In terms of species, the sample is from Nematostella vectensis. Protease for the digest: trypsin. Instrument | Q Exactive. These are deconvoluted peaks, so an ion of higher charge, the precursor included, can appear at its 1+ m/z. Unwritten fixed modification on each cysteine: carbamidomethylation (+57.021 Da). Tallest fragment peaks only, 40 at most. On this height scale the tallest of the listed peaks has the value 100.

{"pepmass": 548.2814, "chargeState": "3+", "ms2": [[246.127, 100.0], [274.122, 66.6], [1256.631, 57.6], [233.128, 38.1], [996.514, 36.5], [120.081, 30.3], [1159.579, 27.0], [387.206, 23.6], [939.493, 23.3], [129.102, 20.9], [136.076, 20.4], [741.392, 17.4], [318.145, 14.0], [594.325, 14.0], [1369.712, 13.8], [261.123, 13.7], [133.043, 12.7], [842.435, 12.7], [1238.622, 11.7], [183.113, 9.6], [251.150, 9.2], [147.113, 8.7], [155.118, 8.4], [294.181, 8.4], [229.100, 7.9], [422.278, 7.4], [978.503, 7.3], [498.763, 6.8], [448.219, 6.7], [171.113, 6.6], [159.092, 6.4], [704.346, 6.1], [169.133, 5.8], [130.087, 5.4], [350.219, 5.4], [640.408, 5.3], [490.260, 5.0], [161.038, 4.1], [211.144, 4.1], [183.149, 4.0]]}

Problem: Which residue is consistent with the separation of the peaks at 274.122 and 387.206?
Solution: The peaks are 113.084 apart, matching leucine or isoleucine (L/I) with residue mass 113.084.

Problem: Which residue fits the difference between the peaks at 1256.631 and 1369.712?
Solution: Here the gap is 113.081, a match for leucine or isoleucine (L/I) with its residue mass of 113.084.

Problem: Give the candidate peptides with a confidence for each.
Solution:
- CLIPYGPTFGDKFK - 99%

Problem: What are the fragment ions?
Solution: imm(F) (120.081); y1-H2O (129.102); y1-NH3 (130.087); a1 (133.043); imm(Y) (136.076); y1 (147.113); internal-IP-CO (183.149); internal-IP (211.144); internal-PY-CO (233.128); a2 (246.127); internal-PY (261.123); b2 (274.122); y2 (294.181); internal-PYG (318.145); b3 (387.206); y3 (422.278); internal-FGDK (448.219); y9++ (498.763); y5 (594.325); b6 (704.346); y6 (741.392); y7 (842.435); y8 (939.493); y9-H2O (978.503); y9 (996.514); y10 (1159.579); y11-H2O (1238.622); y11 (1256.631); y12 (1369.712)

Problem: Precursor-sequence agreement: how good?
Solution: The calculated value is m/z 548.2814, and the resulting error is -0.1 ppm.

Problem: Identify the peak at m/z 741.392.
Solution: m/z 741.392 is due to y6, that is, the last 6 residues (FGDKFK), charge 1+.